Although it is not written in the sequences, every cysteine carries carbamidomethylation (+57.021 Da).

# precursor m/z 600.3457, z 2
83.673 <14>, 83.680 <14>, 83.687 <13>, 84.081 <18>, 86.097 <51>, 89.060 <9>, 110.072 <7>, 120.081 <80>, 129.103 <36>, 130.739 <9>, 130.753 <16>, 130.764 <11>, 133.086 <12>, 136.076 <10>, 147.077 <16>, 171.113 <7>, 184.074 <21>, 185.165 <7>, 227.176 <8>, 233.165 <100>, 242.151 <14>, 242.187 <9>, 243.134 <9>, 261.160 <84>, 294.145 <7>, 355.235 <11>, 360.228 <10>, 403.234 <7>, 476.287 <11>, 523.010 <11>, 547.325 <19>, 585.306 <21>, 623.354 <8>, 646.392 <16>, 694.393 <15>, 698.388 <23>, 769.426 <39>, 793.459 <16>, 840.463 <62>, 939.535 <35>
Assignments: 84.08 = imm(K-NH3) | 86.10 = imm(L/I) | 120.08 = imm(F) | 136.08 = imm(Y) | 147.08 = y1 | 171.11 = int VA | 233.17 = a2 | 242.15 = int VAA | 242.19 = int LK | 261.16 = b2 | 294.15 = y2 | 355.24 = int LVAA | 360.23 = b3 | 476.29 = int ALKY | 585.31 = y4 | 698.39 = y5 | 769.43 = y6 | 840.46 = y7 | 939.54 = y8
Top hit: FLVAALKYFQ
Confidence: 0.99
Modifications: none; Monoisotopic mass: 1198.6750 Da; Matched intensity: 69%; Protein: Protein FAM135A (FAM135A, Q9P2D6); Organism: Homo sapiens

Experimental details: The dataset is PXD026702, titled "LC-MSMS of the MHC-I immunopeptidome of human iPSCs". Taxon: Homo sapiens. Sample preparation did not include digestion with a protease. The experiment used Q Exactive HF as its mass spectrometer.